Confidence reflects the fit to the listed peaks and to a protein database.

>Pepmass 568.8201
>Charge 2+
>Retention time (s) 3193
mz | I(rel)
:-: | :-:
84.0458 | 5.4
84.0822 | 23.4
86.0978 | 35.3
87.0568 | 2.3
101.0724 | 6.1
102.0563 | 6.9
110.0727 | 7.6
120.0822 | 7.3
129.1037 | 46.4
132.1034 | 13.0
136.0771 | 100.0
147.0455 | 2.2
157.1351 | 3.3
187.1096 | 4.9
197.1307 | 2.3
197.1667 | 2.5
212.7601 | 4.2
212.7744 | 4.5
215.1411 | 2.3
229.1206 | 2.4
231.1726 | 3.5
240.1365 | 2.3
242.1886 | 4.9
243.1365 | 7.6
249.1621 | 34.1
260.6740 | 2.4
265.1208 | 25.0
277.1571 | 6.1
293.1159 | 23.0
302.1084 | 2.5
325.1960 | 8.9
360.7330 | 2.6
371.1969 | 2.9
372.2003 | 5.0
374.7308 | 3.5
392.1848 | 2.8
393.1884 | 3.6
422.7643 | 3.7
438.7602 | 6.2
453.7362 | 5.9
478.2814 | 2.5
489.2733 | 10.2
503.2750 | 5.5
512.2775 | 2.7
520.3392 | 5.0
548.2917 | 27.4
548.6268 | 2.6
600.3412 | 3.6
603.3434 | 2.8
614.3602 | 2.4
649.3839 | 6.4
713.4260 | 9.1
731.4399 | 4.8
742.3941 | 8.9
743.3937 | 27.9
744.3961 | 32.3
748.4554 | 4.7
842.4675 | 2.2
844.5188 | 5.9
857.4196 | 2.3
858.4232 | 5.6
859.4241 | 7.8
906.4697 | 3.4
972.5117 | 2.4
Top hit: YELKEKDVL
ID confidence: 0.99
Mods: none; Formula: C52H85N11O17; Calculated monoisotopic mass: 1135.6125 Da; Error: +11.6 ppm; Cleavages seen: 5 of 8; Taxon: Homo sapiens; Neutral mass: 1135.626 Da; Order not shown by the fragments: Y1-E2, E5-D7
Fragment assignments:
m/z 132.1034: y1
m/z 231.1726: y2
m/z 603.3434: y5
m/z 731.4399: y6
m/z 844.5188: y7
m/z 422.7643: y7++
m/z 293.1159: b2
m/z 906.4697: b7
m/z 453.7362: b7++
m/z 503.2750: b8++
m/z 713.4260: y6-H2O
m/z 478.2814: y8-H2O++
m/z 265.1208: a2
m/z 84.0458: Imm-E-H2O
m/z 84.0822: Imm-K-NH3
m/z 86.0978: Imm-L/I
m/z 102.0563: Imm-E
m/z 136.0771: Imm-Y

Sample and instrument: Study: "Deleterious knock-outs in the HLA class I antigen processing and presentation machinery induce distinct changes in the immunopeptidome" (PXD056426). The analysed material came from Homo sapiens. The study examines how knocking out single genes of the HLA class I antigen processing and presentation machinery (B2M, TAP1, TAP2, TAPBP, IRF2, PDIA3, ERAP1, GANAB, SPPL3, CANX, CALR) in isogenic HAP1 cells changes the presented immunopeptidome compared with wild type cells. Three biological replicates per clone were immunoprecipitated for HLA-I peptides and measured by DDA and DIA, alongside shotgun proteomics. Recorded for this sample: strain: HAP1; material: cultured cells; extract: HLA class I immunopeptides (W6/32 immunoprecipitation). Digestion: none; peptides measured without protease treatment. MS/MS on Q Exactive HF, fragmentation by HCD.